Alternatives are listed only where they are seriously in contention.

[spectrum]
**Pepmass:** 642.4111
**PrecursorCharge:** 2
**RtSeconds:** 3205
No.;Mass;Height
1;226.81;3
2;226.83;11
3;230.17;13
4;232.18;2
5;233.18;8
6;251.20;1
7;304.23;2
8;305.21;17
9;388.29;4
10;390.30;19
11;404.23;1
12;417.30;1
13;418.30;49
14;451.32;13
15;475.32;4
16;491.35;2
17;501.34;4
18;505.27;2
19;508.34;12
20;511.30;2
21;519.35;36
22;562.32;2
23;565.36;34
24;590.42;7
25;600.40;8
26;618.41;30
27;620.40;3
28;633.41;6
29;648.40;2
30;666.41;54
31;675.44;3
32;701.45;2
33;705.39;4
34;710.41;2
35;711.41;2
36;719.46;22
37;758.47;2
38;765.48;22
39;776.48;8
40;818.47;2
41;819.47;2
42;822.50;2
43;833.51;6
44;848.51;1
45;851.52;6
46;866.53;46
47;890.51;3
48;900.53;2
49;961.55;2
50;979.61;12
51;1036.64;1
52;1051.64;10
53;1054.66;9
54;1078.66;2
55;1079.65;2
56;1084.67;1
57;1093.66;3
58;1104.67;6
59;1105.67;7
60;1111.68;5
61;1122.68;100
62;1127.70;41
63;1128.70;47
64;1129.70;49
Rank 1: [TMTpro]-LTVTGGK[TMTpro] (firm, 99%)
Formula: C45[13C]14H104N10[15N]4O16
Calculated monoisotopic mass: 1282.8106 Da
Error: -2.3 ppm
Backbone bonds with an ion: 6 of 6
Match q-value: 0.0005
Organism: Bdellovibrio bacteriovorus
Assigned peaks: y4 666.41; b1 418.30; y6 866.53; b2 519.35; y3 565.36; b3 618.41; y5 765.48; b4 719.46; a1 390.30; tag ion 305.21; y1 451.32; y2 508.34; b3-H2O 600.40; b5 776.48; a3 590.42; prec-H2O++ 633.41; b6 833.51; b2-H2O 501.34; a2 491.35; y4-H2O 648.40; b4-H2O 701.45; b5-H2O 758.47; y6-H2O 848.51

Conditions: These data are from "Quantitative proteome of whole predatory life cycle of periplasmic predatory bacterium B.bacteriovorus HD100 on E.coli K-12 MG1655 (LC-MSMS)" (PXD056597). Sample organism: Bdellovibrio bacteriovorus HD100. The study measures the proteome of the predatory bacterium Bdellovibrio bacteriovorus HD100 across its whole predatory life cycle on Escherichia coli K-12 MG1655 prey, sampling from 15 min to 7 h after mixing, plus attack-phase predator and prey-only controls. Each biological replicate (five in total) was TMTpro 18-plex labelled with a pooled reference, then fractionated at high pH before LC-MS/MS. Sample details: strain: HD100 and K-12 MG1655; material: cell pellet; genotype: wild type; medium: Ca/HEPES buffer. Proteolysis: trypsin. Tandem mass spectra were obtained on Orbitrap Fusion Lumos.